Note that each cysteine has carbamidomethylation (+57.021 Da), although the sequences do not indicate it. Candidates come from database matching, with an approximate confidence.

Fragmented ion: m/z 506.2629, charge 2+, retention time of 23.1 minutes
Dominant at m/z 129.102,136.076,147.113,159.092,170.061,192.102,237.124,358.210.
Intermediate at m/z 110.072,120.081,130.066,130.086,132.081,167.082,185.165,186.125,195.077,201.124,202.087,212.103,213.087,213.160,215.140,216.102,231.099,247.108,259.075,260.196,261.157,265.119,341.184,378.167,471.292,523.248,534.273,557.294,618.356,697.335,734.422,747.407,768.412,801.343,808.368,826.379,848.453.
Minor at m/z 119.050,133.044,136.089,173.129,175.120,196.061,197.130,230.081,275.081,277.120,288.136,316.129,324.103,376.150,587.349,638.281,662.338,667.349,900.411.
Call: YTEFIPNK - firm, 99%
PTMs: none; Molecular formula: C48H70N10O14; Matched intensity: 50%; Cleavages seen: 6 of 7; Neutral mass: 1010.511 Da
Fragment matches: imm. Y at 136.076; y_3 at 358.210; y_1-H2O at 129.102; y_1 at 147.113; a_2 at 237.124; y_1-NH3 at 130.086; imm. F at 120.081; internal-PN at 212.103; b_2-H2O at 247.108; y_6 at 747.407; b_2 at 265.119; y_7 at 848.453; y_2 at 261.157; internal-TE at 231.099; y_3-NH3 at 341.184; y_4 at 471.292; internal-TE-H2O at 213.087; internal-TEF at 378.167; b_3-H2O at 376.150; internal-EF at 277.120

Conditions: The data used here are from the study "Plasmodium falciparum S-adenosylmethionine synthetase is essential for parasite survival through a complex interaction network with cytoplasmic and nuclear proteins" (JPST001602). Sample conditions: organism: Plasmodium falciparum; strain: NF54; extract: streptavidin pull-down of biotinylated proteins; method: nanoLC-MS/MS Orbitrap Exploris 480 DDA positive mode. For digestion, trypsin was used. Fragmentation type: HCD.